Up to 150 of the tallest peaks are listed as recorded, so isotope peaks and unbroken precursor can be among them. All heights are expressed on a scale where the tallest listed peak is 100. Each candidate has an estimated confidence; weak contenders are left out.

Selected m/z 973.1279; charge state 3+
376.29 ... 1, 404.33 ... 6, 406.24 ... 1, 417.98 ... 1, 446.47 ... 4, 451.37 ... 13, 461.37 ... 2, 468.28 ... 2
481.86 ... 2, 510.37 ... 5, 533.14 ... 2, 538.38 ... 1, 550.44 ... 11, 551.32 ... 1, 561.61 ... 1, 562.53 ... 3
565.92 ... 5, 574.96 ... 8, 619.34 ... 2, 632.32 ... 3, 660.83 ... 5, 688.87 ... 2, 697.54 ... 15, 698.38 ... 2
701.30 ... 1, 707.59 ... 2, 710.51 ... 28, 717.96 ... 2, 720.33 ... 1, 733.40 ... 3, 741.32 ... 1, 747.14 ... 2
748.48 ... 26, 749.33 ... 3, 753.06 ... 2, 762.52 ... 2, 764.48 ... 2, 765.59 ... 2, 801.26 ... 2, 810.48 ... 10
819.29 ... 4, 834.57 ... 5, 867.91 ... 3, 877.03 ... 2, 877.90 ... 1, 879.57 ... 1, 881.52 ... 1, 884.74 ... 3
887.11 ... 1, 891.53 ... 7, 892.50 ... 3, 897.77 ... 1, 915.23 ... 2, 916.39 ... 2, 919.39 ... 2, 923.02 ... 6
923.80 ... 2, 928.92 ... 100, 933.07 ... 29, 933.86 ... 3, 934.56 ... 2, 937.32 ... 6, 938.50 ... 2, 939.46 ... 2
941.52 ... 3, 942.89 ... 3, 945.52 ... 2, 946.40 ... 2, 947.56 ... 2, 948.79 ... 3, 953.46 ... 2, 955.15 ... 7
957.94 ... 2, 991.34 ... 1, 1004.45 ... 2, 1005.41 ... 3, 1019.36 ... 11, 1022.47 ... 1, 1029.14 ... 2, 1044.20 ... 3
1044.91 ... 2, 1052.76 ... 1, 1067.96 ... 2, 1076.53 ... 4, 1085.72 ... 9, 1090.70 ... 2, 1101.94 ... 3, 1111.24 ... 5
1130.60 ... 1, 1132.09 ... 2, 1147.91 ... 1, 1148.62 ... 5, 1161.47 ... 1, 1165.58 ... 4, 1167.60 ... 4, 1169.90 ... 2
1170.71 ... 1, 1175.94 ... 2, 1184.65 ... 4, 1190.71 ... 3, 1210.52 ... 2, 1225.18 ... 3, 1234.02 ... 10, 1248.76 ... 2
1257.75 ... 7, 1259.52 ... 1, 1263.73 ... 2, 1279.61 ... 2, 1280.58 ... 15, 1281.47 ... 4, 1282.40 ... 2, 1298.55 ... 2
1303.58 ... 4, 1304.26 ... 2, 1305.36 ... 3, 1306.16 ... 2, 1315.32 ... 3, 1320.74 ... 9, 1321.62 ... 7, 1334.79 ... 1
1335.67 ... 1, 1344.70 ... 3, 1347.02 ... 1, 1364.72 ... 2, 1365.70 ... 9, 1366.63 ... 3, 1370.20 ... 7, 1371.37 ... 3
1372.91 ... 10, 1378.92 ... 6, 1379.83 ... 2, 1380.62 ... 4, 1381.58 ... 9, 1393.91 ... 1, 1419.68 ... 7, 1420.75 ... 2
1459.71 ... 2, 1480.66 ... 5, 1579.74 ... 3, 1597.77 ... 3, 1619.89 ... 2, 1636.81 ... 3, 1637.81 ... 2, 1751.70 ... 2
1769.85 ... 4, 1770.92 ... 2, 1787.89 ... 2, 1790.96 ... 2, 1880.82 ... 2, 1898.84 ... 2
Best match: [TMTpro]-VGTGEPC[Carbamidomethyl]C[Carbamidomethyl]DW[Dioxidation]VGDEGAGHFVK[TMTpro]
How sure: highly likely
Could also be: none
Modified residues: a TMTpro tag on the N-terminus, carbamidomethylation on C7, carbamidomethylation on C8, dioxidation on W10 and a TMTpro tag on K21
Matched intensity: 37%
Cleavages seen: 16 of 20
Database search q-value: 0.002
Source protein: 6-phosphogluconate dehydrogenase, decarboxylating (PGD, P52209)
Protein positions: 164-184
Protein's organism: Homo sapiens
Observed mass: 2916.362 Da
Order taken from the database: P6-C8, G12-D13, G15-A16
Marked peaks:
451.37  y1
550.44  y2
697.54  y3
834.57  y4
891.53  y5
510.37  y7^2
1148.62  y8
574.96  y8^2
1320.74  y10
660.83  y10^2
710.51  y11^2
1085.72  y16^2
1257.75  y20^2
404.33  b1
461.37  b2
562.53  b3
619.34  b4
748.48  b5
1165.58  b8
1280.58  b9
1597.77  b11
1769.85  b13
1111.24  b18^2
1184.65  b19^2
1234.02  b20^2
810.48  y12-18^2
1480.66  b10-18
1579.74  b11-18
551.32  y2 isotope
698.38  y3 isotope
749.33  b5 isotope
892.50  y5 isotope
1281.47  b9 isotope
1321.62  y10 isotope
1770.92  b13 isotope

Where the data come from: Derived from Homo sapiens. Sample details: strain: HEK293T; material: cell lysate, soluble fraction after heating; treatment: thermal gradient 42-62 °C (PISA); fraction: 2. Cleaved with trypsin. The fragmentation method was CID, and the measurements were made on Orbitrap Eclipse. Expect fragment mass errors of up to 0.5 m/z.